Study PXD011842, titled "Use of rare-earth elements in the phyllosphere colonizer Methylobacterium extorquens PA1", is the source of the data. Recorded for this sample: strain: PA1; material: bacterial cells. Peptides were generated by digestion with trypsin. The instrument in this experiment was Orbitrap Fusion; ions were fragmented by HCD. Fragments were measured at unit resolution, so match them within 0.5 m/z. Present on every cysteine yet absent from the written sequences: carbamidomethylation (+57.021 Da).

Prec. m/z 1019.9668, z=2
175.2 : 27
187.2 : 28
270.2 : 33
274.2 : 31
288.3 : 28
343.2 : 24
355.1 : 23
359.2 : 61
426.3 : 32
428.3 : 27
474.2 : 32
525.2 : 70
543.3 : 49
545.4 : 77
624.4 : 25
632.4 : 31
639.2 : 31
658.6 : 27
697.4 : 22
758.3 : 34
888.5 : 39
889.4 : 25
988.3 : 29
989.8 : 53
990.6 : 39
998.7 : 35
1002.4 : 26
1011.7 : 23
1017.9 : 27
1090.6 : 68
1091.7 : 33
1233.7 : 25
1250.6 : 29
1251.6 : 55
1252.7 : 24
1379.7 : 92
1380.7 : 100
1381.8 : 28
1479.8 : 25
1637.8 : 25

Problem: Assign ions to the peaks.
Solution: {"y1 +R": 175.2, "y3 +AI": 359.2, "y4 +D": 474.2, "y5 +A": 545.4, "y6 +I": 658.6, "y8 +DD": 888.5, "y10 +TT": 1090.6, "y11 +C": 1250.6, "y12 +E": 1379.7, "b2 +VS": 187.2, "y11-NH3": 1233.7, "b6-H2O": 543.3, "a7": 632.4, "b3-H2O or y2-H2O": 270.2, "b3 or y2": 288.3, "y8 iso1": 889.4, "y10 iso1": 1091.7}

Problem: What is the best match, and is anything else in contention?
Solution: VSTDGTVECTTDDIADAIR, probability 0.99